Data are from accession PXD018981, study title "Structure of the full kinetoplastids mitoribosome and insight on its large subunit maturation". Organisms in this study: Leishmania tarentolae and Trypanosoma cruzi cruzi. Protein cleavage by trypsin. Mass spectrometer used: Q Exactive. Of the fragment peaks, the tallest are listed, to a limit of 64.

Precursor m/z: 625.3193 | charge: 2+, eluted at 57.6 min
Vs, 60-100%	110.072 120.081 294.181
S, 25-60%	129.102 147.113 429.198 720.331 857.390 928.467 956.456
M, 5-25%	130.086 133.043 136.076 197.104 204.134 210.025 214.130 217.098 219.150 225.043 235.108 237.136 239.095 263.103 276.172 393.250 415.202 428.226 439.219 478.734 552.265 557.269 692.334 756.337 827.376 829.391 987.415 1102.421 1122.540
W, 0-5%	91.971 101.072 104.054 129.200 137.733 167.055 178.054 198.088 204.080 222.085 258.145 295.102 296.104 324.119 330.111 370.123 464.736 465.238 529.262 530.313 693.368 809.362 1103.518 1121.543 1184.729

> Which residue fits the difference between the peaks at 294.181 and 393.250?
Between the peaks lies a gap of 99.069, matching valine (V), for which the residue mass is 99.068.

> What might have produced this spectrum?
GRVDEYHVFK, 0.99

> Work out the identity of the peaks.
110.072	immonium H
120.081	immonium F
129.102	y1-H2O
130.086	y1-NH3
136.076	immonium Y
147.113	y1
197.104	b2-NH3
214.130	b2
237.136	internal-HV
276.172	y2-H2O
294.181	y2
393.250	y3
428.226	b4
429.198	b7^2+
478.734	b8^2+
530.313	y4
552.265	b9^2+
557.269	b5
692.334	a6
693.368	y5
720.331	b6
829.391	a7
857.390	b7
928.467	a8
956.456	b8
1103.518	b9

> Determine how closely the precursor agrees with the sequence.
The mass error is -0.9 ppm, as the calculated m/z is 625.3198.

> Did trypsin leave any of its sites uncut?
1, namely after R2.

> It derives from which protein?
Uncharacterized protein (LtaPh_1409300, A0A640KDJ8, Leishmania tarentolae), residues 159 to 168; the same sequence is also encoded elsewhere (other genes: 1).

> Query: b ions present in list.
b2, b4, b5, b6, b7, b8 and b9.